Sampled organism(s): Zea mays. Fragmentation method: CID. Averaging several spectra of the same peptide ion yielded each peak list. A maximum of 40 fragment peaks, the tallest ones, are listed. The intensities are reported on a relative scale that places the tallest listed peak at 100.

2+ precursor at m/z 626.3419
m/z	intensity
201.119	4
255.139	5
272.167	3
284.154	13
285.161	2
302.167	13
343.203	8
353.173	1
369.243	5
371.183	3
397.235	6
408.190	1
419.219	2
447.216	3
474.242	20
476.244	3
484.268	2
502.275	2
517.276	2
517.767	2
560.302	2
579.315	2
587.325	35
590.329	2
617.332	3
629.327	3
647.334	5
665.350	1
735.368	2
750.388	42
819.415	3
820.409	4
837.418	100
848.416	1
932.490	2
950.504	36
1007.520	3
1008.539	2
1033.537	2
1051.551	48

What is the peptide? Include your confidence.
SITLSYLMAPR (near certain)

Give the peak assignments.
m/z 201.12: b2
m/z 255.14: y2-NH3
m/z 272.17: y2
m/z 284.15: b3-H2O
m/z 285.16: b3-H2O isotope
m/z 302.17: b3
m/z 343.20: y3
m/z 397.24: b4-H2O
m/z 408.19: internal YLM
m/z 419.22: y7++
m/z 474.24: y4
m/z 484.27: b5-H2O
m/z 502.28: b5
m/z 517.28: y9-H2O++
m/z 517.77: y9-NH3++
m/z 587.33: y5
m/z 617.33: p-H2O++
m/z 647.33: b6-H2O
m/z 665.35: b6
m/z 750.39: y6
m/z 819.42: y7-H2O
m/z 820.41: y7-NH3
m/z 837.42: y7
m/z 932.49: y8-H2O
m/z 950.50: y8
m/z 1033.54: y9-H2O
m/z 1051.55: y9

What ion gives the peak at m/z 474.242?
Ion y4 is the peak at m/z 474.242: the last 4 residues (MAPR), charge 1+.

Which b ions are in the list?
b2, b3, b5 and b6.

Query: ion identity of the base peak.
Ion y7 is the peak at m/z 837.418: the last 7 residues (SYLMAPR), charge 1+.

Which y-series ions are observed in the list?
y2, y3, y4, y5, y6, y7, y8 and y9.